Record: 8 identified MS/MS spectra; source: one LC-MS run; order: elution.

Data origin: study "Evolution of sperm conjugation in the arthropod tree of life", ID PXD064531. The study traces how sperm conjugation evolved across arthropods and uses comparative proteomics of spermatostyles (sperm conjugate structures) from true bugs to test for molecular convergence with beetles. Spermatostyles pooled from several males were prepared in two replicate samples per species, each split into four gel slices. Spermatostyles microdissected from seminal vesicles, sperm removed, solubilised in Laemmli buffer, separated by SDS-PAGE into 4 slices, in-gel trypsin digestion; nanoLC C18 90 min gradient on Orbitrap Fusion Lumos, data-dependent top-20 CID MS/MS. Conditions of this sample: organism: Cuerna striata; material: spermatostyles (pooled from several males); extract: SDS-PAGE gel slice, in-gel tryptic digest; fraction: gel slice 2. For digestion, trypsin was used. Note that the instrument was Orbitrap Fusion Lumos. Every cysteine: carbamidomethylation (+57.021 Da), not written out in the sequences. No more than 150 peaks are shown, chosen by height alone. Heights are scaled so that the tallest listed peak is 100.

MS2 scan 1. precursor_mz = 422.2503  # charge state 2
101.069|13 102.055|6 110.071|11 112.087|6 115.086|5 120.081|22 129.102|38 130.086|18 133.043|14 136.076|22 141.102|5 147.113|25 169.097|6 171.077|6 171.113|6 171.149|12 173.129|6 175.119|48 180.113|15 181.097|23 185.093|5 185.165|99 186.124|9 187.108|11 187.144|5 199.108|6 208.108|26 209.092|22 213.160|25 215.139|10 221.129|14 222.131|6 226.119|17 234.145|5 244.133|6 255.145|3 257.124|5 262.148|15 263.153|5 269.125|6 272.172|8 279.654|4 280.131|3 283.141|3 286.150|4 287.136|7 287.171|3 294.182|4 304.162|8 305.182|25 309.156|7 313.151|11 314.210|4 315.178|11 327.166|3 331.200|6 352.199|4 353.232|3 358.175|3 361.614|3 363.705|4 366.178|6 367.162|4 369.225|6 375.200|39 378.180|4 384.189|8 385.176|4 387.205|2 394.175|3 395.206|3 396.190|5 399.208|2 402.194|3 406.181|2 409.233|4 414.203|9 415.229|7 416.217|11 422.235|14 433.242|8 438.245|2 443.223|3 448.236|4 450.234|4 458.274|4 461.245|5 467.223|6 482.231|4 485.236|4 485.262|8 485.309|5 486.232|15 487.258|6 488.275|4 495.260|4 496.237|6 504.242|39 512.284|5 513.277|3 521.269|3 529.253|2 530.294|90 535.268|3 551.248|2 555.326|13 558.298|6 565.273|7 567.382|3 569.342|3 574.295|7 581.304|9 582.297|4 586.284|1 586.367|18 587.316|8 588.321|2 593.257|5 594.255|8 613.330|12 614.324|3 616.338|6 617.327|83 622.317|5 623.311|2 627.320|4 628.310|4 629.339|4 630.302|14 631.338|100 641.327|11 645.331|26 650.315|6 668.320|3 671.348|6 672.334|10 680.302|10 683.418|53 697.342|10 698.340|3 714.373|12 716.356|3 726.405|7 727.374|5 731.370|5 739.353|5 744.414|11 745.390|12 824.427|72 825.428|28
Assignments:
147.113	y1
305.182	y3
433.242	y4
530.294	y5
631.338	y6
213.160	b2
314.210	b3
129.102	y1-H2O
130.086	y1-NH3
287.171	y3-H2O
415.229	y4-H2O
416.217	y4-NH3
512.284	y5-H2O
613.330	y6-H2O
185.165	a2
269.125	int(QSA-H2O)
287.136	int(QSA)
309.156	int(TPQ-H2O)
313.151	int(PQS)
327.166	int(TPQ)
384.189	int(PQSA)
Potential peptides: {"VITPQSAK": "high, 99%"}
Elemental formula: C37H66N10O12; Backbone bonds with an ion: 5 of 7

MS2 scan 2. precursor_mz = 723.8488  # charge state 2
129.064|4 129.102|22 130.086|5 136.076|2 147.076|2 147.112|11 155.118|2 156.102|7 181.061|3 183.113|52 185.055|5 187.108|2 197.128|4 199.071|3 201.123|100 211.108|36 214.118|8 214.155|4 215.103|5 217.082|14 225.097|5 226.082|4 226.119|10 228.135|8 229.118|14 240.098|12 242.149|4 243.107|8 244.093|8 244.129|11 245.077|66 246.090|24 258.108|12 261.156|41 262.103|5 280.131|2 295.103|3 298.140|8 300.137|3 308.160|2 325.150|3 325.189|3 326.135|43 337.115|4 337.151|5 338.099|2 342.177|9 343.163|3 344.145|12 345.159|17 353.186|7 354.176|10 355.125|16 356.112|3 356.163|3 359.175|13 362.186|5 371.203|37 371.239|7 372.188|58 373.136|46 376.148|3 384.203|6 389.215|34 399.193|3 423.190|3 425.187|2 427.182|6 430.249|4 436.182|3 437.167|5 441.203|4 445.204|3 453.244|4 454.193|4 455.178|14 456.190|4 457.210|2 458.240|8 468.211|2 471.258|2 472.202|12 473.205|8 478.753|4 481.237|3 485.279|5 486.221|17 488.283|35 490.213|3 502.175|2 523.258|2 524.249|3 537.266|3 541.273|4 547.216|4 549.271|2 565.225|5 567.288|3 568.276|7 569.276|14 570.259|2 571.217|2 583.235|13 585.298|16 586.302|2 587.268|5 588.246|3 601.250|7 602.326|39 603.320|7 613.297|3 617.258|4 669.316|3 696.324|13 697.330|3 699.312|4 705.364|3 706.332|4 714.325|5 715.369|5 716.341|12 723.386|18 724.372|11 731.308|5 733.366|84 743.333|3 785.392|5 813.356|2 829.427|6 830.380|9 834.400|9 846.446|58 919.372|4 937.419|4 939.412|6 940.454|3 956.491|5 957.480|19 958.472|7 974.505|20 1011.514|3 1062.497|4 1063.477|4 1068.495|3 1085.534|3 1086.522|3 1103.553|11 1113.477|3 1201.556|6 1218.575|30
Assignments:
147.112	y1
261.156	y2
389.215	y3
488.283	y4
602.326	y5
733.366	y6
846.446	y7
974.505	y8
1103.553	y9
1218.575	y10
229.118	b2
344.145	b3
601.250	b5
714.325	b6
129.102	y1-H2O
130.086	y1-NH3
244.129	y2-NH3
371.203	y3-H2O
372.188	y3-NH3
471.258	y4-NH3
585.298	y5-NH3
716.341	y6-NH3
829.427	y7-NH3
957.480	y8-NH3
1085.534	y9-H2O
1086.522	y9-NH3
1201.556	y10-NH3
211.108	b2-H2O
326.135	b3-H2O
455.178	b4-H2O
583.235	b5-H2O
696.324	b6-H2O
201.123	a2
187.108	int(VD-CO)
214.118	int(NV)
214.155	int(QI-CO)
215.103	int(VD)
217.082	int(DE-CO)
228.135	int(VQ)
240.098	int(EQ-H2O)
242.149	int(QI)
243.107	int(QN)
245.077	int(DE)
246.090	int(MN)
258.108	int(EQ)
342.177	int(NVQ)
345.159	int(MNV)
355.125	int(DEQ-H2O)
359.175	int(IMN)
373.136	int(DEQ)
458.240	int(IMNV)
472.202	int(VDEQ)
486.221	int(DEQI)
586.302	y5-NH3 13C
697.330	b6-H2O 13C
Potential peptides: {"EVDEQIMNVQNK": "high, 99%"}
Elemental formula: C59H99N17O23S; Backbone bonds with an ion: 10 of 11

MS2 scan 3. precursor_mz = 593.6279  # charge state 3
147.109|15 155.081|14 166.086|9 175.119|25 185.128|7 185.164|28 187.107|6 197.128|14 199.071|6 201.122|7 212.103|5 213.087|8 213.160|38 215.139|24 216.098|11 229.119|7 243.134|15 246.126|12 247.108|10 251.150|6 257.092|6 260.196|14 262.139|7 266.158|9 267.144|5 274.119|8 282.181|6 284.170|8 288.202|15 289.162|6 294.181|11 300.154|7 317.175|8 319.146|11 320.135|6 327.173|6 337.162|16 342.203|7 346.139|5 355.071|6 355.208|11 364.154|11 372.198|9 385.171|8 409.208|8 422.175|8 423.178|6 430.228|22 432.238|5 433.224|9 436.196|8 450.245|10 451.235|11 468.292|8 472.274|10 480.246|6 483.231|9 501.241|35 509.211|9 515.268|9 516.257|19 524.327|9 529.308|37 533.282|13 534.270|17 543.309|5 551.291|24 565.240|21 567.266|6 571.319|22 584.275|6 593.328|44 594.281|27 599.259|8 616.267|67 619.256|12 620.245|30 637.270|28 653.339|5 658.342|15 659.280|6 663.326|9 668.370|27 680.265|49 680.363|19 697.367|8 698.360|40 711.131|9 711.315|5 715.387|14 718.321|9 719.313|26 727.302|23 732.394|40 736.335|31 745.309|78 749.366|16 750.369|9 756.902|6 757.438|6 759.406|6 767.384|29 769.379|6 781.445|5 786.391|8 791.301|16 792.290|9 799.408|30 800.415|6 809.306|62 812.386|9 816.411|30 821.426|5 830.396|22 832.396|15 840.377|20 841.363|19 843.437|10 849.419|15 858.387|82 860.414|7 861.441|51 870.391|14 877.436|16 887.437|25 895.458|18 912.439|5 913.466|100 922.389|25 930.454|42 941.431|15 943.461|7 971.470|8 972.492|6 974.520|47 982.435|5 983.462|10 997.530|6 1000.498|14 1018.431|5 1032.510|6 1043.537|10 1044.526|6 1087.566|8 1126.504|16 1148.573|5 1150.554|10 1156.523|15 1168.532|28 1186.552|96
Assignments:
284.170	y2
355.208	y3
468.292	y4
668.370	y6
799.408	y7
930.454	y8
1043.537	y9
509.211	b4
637.270	b5
736.335	b6
849.419	b7
266.158	y2-H2O
267.144	y2-NH3
912.439	y8-H2O
619.256	b5-H2O
620.245	b5-NH3
718.321	b6-H2O
719.313	b6-NH3
832.396	b7-NH3
821.426	a7
800.415	y7 13C
Potential peptides: {"QHENQVLMMAEIAHK": "fairly high, 90%"}
Elemental formula: C75H123N23O23S2; Backbone bonds with an ion: 9 of 14

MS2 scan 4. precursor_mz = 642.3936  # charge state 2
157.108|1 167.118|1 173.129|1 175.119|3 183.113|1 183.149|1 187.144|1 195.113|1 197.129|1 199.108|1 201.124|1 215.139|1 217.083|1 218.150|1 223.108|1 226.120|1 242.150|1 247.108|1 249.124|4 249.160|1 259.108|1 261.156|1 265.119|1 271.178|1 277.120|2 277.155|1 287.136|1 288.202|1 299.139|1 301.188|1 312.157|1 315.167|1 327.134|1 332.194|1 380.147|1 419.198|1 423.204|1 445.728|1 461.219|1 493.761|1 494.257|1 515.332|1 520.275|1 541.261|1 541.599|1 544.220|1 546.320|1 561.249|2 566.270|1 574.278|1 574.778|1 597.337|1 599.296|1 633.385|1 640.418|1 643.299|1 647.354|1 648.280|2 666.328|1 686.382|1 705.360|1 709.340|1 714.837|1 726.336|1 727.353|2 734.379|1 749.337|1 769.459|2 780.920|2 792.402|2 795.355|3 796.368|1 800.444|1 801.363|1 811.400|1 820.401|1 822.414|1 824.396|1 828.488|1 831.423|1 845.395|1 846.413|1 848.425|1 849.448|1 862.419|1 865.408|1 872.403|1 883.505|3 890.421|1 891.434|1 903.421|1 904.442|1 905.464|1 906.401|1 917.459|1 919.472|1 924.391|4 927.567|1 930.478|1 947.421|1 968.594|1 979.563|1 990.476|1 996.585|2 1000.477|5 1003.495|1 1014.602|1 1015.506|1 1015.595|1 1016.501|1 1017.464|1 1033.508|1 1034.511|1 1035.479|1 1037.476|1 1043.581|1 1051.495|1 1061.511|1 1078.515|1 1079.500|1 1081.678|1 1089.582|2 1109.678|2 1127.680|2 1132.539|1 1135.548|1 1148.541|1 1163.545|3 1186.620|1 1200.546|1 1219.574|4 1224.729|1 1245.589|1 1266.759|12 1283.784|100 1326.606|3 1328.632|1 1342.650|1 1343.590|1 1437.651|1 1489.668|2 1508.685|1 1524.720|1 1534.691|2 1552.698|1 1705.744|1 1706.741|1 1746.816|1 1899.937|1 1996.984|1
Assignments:
175.119	y1
288.202	y2
515.332	y4
828.488	y7
927.567	y8
1014.602	y9
1127.680	y10
640.418	b6
769.459	b7
883.505	b8
996.585	b9
1109.678	b10
157.108	y1-H2O
271.178	y2-NH3
979.563	b9-NH3
968.594	a9
1081.678	a10
633.385	precursor-H2O 2+
1283.784	precursor
Potential peptides: {"RISVLAENIIR": "fairly high, 90%"}
Elemental formula: C56H102N18O16; Backbone bonds with an ion: 9 of 10

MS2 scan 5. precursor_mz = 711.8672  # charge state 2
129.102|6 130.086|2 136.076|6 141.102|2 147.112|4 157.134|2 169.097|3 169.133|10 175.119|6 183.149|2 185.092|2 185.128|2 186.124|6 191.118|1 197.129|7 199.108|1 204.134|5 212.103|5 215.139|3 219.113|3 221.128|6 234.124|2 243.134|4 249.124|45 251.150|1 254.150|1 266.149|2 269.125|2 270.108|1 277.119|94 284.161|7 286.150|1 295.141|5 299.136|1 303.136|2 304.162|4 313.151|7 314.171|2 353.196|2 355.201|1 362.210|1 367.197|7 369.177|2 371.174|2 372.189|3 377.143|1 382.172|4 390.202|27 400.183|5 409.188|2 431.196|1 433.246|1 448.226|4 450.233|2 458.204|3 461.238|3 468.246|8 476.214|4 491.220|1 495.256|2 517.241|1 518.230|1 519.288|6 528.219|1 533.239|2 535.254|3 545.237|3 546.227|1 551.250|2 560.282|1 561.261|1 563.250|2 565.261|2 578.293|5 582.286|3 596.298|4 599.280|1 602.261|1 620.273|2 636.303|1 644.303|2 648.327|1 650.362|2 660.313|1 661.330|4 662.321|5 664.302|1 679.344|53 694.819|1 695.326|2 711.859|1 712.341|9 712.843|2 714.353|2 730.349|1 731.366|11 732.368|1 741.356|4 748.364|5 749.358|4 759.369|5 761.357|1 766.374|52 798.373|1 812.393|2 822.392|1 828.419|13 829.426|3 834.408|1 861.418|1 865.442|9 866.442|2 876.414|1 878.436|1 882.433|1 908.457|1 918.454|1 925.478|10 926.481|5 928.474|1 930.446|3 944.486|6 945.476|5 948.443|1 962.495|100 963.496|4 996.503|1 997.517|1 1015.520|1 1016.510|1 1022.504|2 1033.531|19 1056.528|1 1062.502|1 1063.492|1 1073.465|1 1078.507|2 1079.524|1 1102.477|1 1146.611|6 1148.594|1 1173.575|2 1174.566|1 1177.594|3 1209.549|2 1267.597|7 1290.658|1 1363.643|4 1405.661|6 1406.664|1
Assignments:
147.112	y1
204.134	y2
367.197	y3
468.246	y4
582.286	y5
679.344	y6
766.374	y7
865.442	y8
962.495	y9
1033.531	y10
1146.611	y11
277.119	b2
390.202	b3
461.238	b4
1056.528	b10
129.102	y1-H2O
130.086	y1-NH3
186.124	y2-H2O
450.233	y4-H2O
565.261	y5-NH3
661.330	y6-H2O
662.321	y6-NH3
748.364	y7-H2O
944.486	y9-H2O
945.476	y9-NH3
1015.520	y10-H2O
1016.510	y10-NH3
372.189	b3-H2O
249.124	a2
362.210	a3
433.246	a4
141.102	int(AP-CO)
157.134	int(LA-CO)
169.097	int(AP)
169.133	int(PV-CO)
185.092	int(SP)
185.128	int(LA)
197.129	int(PV)
212.103	int(PN)
215.139	int(EL-CO)
243.134	int(EL)
266.149	int(PVS-H2O)
284.161	int(PVS)
295.141	int(PNT-H2O)
299.136	int(SPN)
313.151	int(PNT)
314.171	int(ELA)
355.201	int(APVS)
400.183	int(SPNT)
476.214	int(PNTY)
495.256	int(PVSPN)
533.239	int(PNTYG)
136.076	imm(Y)
866.442	y8 13C
963.496	y9 13C
Potential peptides: {"FELAPVSPNTYGK": "high, 99%"}
Elemental formula: C66H99N15O20; Backbone bonds with an ion: 11 of 12

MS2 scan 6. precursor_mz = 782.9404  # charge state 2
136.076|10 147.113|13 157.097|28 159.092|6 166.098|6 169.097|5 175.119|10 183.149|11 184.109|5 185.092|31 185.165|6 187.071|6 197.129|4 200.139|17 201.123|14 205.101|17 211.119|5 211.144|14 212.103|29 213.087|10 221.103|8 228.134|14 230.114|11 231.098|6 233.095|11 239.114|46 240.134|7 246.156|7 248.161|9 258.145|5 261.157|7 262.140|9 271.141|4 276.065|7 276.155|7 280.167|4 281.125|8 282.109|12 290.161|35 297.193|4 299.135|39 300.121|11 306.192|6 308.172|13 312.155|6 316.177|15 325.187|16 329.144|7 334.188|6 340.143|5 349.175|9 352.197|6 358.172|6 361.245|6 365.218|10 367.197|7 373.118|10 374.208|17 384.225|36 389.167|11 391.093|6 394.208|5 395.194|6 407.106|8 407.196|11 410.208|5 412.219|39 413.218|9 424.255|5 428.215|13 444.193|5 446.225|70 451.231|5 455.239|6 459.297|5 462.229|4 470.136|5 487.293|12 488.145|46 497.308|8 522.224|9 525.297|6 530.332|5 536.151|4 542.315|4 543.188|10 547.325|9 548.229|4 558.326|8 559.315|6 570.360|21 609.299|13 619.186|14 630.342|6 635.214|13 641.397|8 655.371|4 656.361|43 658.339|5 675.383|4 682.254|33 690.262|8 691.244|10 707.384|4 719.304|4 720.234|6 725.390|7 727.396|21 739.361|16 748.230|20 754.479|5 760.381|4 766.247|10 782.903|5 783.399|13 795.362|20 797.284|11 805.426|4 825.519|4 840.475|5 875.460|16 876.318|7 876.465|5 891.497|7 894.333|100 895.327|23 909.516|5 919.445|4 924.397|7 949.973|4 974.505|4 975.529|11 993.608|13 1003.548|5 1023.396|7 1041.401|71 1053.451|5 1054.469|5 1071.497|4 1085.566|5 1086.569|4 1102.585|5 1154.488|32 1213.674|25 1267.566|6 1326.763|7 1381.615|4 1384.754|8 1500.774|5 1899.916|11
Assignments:
147.113	y1
262.140	y2
349.175	y3
446.225	y4
559.315	y5
656.361	y6
727.396	y7
840.475	y8
1003.548	y9
1213.674	y11
1326.763	y12
239.114	b2
352.197	b3
725.390	b6
909.516	b8
428.215	y4-H2O
655.371	y12-NH3 2+
221.103	b2-H2O
334.188	b3-H2O
707.384	b6-H2O
891.497	b8-H2O
211.119	a2
136.076	imm(Y)
Potential peptides: {"HTLPIYIAPLPSDK": "high, 99%"}
Elemental formula: C74H117N17O20; Backbone bonds with an ion: 11 of 13
Likely co-fragmented peptide: SPNIIFPDCDMEK/2 at m/z 783.35, with b2 185.092, y2 276.155, b3 299.135, y3 407.196, b4 412.219, y4 522.224, y5 682.254, y6 797.284, y7 894.333, y8 1041.401, y9 1154.488, y10 1267.566, y11 1381.615

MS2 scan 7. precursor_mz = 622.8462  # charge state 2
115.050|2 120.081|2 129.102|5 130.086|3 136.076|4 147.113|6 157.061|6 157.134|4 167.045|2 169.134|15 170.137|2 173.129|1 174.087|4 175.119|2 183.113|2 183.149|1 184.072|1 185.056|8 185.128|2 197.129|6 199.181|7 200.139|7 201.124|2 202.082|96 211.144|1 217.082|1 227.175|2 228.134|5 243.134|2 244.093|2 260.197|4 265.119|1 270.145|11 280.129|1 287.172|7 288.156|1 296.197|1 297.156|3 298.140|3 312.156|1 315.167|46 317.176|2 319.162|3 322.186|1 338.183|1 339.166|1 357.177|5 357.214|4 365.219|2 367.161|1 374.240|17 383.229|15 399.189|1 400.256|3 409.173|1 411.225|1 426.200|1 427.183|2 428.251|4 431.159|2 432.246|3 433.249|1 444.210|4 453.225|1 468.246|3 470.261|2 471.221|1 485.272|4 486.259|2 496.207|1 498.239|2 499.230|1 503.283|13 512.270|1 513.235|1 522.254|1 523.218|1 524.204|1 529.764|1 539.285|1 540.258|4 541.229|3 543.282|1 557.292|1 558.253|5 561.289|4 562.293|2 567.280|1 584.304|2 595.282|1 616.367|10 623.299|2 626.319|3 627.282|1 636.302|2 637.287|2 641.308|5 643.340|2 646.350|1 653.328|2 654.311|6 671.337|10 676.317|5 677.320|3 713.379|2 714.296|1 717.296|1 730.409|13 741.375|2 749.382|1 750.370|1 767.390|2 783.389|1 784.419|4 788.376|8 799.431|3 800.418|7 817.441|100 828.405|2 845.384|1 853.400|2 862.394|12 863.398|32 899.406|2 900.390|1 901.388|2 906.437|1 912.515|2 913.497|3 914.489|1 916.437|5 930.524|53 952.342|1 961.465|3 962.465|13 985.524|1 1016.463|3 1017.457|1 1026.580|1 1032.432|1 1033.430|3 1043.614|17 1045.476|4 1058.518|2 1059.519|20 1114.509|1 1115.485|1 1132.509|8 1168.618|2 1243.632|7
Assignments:
147.113	y1
260.197	y2
374.240	y3
503.283	y4
616.367	y5
730.409	y6
817.441	y7
930.524	y8
1043.614	y9
202.082	b2
315.167	b3
428.251	b4
129.102	y1-H2O
130.086	y1-NH3
357.214	y3-NH3
485.272	y4-H2O
486.259	y4-NH3
713.379	y6-NH3
799.431	y7-H2O
800.418	y7-NH3
912.515	y8-H2O
913.497	y8-NH3
1026.580	y9-NH3
184.072	b2-H2O
185.056	b2-NH3
297.156	b3-H2O
298.140	b3-NH3
411.225	b4-NH3
174.087	a2
287.172	a3
400.256	a4
173.129	int(IS-CO)
183.113	int(IS-H2O)
199.181	int(LI-CO)
200.139	int(NL-CO)
201.124	int(IS)
227.175	int(LI)
228.134	int(NL)
243.134	int(LE)
244.093	int(EN)
339.166	int(NLE-H2O)
357.177	int(NLE)
444.210	int(SNLE)
470.261	int(LENL)
471.221	int(NLEN)
Potential peptides: {"SNLISNLENLK": "high, 99%"}
Elemental formula: C53H93N15O19; Backbone bonds with an ion: 9 of 10

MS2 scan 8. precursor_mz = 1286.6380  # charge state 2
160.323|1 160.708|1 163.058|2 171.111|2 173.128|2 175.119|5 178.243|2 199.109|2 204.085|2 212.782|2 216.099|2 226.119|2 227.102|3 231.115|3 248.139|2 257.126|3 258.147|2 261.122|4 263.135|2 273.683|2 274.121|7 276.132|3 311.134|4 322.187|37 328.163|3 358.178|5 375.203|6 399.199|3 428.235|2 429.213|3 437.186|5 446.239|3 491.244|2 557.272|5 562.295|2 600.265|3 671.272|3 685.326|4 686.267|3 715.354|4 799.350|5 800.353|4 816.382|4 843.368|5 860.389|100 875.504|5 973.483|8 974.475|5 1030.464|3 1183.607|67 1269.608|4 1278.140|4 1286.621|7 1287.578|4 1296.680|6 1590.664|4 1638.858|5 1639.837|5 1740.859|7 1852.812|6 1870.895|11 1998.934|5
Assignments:
175.119	y1
322.187	y2
600.265	y4
860.389	y6
973.483	y7
1183.607	y9
1296.680	y10
1638.858	y13
1870.895	y15
1998.934	y16
276.132	b2
375.203	b3
446.239	b4
843.368	y6-NH3
358.178	b3-NH3
428.235	b4-H2O
429.213	b4-NH3
557.272	b5-NH3
685.326	b6-NH3
816.382	b7-NH3
1030.464	b9-H2O
248.139	a2
1278.140	precursor-NH3 2+
171.111	int(VA)
216.099	int(TN)
261.122	int(PY)
328.163	int(AQQ)
Potential peptides: {"QFVAQQMTNNNLPLIPYYDFR": "high, 99%"}
Elemental formula: C118H174N30O33S; Backbone bonds with an ion: 13 of 20